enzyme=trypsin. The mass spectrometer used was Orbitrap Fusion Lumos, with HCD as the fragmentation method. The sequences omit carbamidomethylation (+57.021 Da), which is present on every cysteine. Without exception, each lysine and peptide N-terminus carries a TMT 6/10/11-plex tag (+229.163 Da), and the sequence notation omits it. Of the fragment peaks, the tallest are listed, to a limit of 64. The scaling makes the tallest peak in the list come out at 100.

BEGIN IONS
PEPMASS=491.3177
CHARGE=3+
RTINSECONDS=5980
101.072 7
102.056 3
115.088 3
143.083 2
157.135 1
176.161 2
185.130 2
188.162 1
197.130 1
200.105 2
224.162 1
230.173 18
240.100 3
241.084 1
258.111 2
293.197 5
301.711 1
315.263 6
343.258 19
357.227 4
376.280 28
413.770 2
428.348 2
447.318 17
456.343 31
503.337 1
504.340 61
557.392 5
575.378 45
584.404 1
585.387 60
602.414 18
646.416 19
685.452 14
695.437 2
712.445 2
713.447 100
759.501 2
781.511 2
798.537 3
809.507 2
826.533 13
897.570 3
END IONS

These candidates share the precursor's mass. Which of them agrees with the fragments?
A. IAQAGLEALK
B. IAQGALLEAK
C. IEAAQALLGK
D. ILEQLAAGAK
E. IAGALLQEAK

Option D. Match counts for b and y ions: 2 for A, 4 for B, 2 for C, 13 for D and 4 for E.

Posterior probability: 99%
Interpreted peaks:
- immonium Q, 101.07
- immonium E, 102.06
- int AA-CO, 115.09
- int AA, 143.08
- int LA-CO, 157.14
- int LA, 185.13
- int AAG, 200.11
- y2 2+, 224.16
- whole tag, 230.17
- int EQ-H2O, 240.10
- int EQ, 258.11
- a1, 315.26
- b1, 343.26
- y1, 376.28
- a2, 428.35
- y2, 447.32
- b2, 456.34
- y3, 504.34
- a3, 557.39
- y4, 575.38
- b3, 585.39
- y5, 646.42
- a4, 685.45
- b4-H2O, 695.44
- b4, 713.45
- y6, 759.50
- a5, 798.54
- b5-NH3, 809.51
- b5, 826.53
- b6, 897.57